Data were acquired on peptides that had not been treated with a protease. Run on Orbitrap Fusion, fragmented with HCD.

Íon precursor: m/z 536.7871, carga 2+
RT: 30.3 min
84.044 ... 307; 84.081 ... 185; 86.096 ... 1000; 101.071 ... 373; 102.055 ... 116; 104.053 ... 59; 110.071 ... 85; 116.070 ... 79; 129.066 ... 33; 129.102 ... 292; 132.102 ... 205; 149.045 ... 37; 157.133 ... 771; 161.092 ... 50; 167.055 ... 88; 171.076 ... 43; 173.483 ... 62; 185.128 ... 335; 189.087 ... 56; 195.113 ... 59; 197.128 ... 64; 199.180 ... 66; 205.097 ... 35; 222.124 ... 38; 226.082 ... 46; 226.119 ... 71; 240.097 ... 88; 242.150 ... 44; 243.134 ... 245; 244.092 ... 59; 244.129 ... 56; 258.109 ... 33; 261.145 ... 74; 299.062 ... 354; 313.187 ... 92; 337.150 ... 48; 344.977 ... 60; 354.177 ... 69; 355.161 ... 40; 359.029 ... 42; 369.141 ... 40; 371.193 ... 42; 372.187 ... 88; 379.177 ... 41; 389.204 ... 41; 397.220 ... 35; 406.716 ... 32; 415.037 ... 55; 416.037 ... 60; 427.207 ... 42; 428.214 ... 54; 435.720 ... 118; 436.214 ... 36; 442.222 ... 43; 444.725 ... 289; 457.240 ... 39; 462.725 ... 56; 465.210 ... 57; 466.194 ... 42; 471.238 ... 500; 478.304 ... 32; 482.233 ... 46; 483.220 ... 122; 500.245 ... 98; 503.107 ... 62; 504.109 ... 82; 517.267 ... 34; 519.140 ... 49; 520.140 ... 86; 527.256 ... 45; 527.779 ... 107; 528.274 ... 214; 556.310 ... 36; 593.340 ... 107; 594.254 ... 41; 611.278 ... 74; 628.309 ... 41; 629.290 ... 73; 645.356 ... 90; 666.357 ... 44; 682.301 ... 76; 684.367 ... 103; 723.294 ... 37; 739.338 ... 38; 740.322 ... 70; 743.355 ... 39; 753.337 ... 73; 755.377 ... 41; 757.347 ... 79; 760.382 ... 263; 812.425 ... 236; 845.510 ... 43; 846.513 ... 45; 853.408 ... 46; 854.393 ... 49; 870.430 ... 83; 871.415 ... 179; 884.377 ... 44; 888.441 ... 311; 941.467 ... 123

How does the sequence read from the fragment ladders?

Neutral precursor mass: 1071.560 Da, from m/z 536.7871 at charge 2+.

y ladder, read from the C-terminal end, beginning with water plus a proton (19.018):
y1 132.102: +113.084 = L/I
y2 261.145: +129.043 = E
y3 389.204: +128.059 = Q
y4 517.267: +128.063 = Q
y5 645.356: +128.089 = K
y6 760.382: +115.026 = D
y7 888.441: +128.059 = Q
From the end of the y ladder to the whole peptide (MH+): 184.13 = a gap that fits A + L/I (order open)

b series, N-terminal residue first, counted from a proton (1.007):
b2 185.128: +184.121 = a gap that fits A + L/I (order open)
b3 313.187: +128.059 = Q
b4 428.214: +115.027 = D
b5 556.310: +128.096 = K
b6 684.367: +128.057 = Q
b7 812.425: +128.058 = Q
b8 941.467: +129.042 = E
Gap from the last b ion to MH+ - H2O: 113.09 = L/I

The steps fix (184.121 Da)QDKQQEL, where a mass stands for residues that they leave open. L is written for L/I.

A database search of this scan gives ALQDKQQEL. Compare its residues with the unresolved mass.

184.121 Da is AL, whose residues add up to 184.121.
Calculated mass 1071.556 Da; observed 1071.560 Da.

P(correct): 99%
Fragment annotation: 84.044 is Imm-E-H2O; 84.081 is Imm-K-NH3; 86.096 is Imm-L/I; 101.071 is Imm-Q; 102.055 is Imm-E; 132.102 is y1; 157.133 is a2; 185.128 is b2; 240.097 is int(QE-H2O); 242.150 is int(LQ); 243.134 is y2-H2O; 244.092 is int(QD); 244.129 is int(DK); 258.109 is int(QE); 261.145 is y2; 313.187 is b3; 371.193 is y3-H2O; 372.187 is int(QDK); 389.204 is y3; 406.716 is b7^2; 428.214 is b4; 435.720 is y7-H2O^2; 436.214 is y7-NH3^2; 444.725 is y7^2; 462.725 is b8-NH3^2; 471.238 is b8^2; 500.245 is int(QDKQ); 517.267 is y4; 527.779 is p-H2O^2; 528.274 is p-NH3^2; 556.310 is b5; 645.356 is y5; 666.357 is b6-H2O; 684.367 is b6; 743.355 is y6-NH3; 760.382 is y6; 812.425 is b7; 870.430 is y7-H2O; 871.415 is y7-NH3; 888.441 is y7; 941.467 is b8